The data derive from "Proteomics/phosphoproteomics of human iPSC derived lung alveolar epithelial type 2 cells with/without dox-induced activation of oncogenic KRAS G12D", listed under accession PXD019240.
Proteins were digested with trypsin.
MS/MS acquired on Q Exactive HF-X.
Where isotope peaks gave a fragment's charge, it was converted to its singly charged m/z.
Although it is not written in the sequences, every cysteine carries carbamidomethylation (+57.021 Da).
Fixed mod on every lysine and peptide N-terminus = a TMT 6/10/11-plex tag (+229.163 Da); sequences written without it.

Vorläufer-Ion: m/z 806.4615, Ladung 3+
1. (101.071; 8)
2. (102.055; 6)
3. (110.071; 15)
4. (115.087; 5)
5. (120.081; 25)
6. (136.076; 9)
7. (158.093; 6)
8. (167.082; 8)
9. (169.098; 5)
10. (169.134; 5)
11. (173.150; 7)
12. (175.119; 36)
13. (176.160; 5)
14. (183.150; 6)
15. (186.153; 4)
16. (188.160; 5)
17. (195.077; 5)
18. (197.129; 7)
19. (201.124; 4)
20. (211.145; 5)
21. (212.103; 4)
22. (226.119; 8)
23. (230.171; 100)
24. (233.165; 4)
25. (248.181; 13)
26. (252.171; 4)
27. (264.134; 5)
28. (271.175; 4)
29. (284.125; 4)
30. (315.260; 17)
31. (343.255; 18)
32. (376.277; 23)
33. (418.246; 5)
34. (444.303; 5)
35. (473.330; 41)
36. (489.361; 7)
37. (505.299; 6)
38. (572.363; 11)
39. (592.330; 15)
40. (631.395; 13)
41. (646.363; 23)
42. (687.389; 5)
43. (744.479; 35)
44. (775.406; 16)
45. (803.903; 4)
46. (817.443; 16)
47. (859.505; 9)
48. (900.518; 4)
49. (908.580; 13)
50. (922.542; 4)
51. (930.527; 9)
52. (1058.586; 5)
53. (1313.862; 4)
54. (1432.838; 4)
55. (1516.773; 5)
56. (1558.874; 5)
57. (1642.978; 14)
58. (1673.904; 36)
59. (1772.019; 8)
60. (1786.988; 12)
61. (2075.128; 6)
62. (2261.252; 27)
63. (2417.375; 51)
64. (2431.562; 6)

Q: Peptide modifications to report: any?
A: No, none.

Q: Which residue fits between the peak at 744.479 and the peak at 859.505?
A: Between the peaks lies a gap of 115.026, matching aspartate (D), for which the residue mass is 115.027.

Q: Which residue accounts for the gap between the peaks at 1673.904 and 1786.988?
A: A difference of 113.084 is observed; it matches leucine or isoleucine (L/I), residue mass 113.084.

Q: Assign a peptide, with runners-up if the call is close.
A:
* ITSDEPLTKDDIPVFLR - 0.99

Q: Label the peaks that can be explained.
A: 175.119 y1, 631.395 y5, 744.479 y6, 859.505 y7, 1432.838 y10, 1642.978 y12, 1772.019 y13, 2075.128 y16, 343.255 b1, 444.303 b2, 646.363 b4, 775.406 b5, 1558.874 b10, 1673.904 b11, 1786.988 b12, 158.093 y1-17, 271.175 y2-17, 418.246 y3-17, 315.260 a1, 2417.375 precursor, 102.055 imm. E, 120.081 imm. F, 230.171 tag ion

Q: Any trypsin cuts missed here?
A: No cut occurred after K9, so the count is 1.